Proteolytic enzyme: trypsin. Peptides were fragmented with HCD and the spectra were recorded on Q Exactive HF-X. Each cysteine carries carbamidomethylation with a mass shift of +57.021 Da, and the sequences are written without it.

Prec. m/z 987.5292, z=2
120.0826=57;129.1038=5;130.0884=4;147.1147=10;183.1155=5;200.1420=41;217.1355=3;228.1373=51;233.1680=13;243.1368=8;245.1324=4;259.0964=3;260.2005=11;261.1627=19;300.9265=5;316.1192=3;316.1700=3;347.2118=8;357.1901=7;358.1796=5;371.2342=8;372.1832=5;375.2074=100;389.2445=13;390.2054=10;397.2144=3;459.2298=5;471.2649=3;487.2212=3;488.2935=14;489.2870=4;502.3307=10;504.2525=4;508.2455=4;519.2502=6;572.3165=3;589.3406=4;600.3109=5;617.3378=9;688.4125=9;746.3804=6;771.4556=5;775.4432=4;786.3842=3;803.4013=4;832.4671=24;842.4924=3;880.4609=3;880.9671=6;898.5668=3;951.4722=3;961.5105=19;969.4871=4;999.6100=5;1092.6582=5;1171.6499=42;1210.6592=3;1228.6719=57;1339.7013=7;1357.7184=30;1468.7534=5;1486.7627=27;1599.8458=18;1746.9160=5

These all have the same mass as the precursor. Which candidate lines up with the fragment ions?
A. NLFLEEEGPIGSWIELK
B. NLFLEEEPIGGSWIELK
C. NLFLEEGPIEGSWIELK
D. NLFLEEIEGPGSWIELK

C, sequence NLFLEEGPIEGSWIELK. Match counts for b and y ions: 17 for A, 17 for B, 20 for C and 17 for D.

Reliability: 99%
Peak identities:
  375.2074 b(3)
  1228.6719 y(11)
  120.0826 F immonium
  228.1373 b(2)
  1171.6499 y(10)
  200.1420 a(2)
  1357.7184 y(12)
  1486.7627 y(13)
  832.4671 y(7)
  261.1627 int(LF)
  961.5105 y(8)
  1599.8458 y(14)
  488.2935 b(4)
  233.1680 int(LF-CO)
  389.2445 y(3)
  260.2005 y(2)
  390.2054 int(FLE)
  147.1147 y(1)
  502.3307 y(4)
  617.3378 b(5)
  688.4125 y(5)
  371.2342 y(3)-H2O
  347.2118 a(3)
  243.1368 int(LE)
  1339.7013 y(12)-H2O
  519.2502 int(FLEE)
  746.3804 b(6)
  358.1796 b(3)-NH3
  1468.7534 y(13)-H2O
  129.1038 y(1)-H2O
  372.1832 int(LEE)
  1746.9160 y(15)
  600.3109 b(5)-NH3
  775.4432 y(6)
  589.3406 a(5)
  130.0884 y(1)-NH3
  803.4013 b(7)
  397.2144 int(EGPI)
  259.0964 int(EE)
  786.3842 b(7)-NH3
  316.1192 int(EEG)
  471.2649 b(4)-NH3
  1210.6592 y(11)-H2O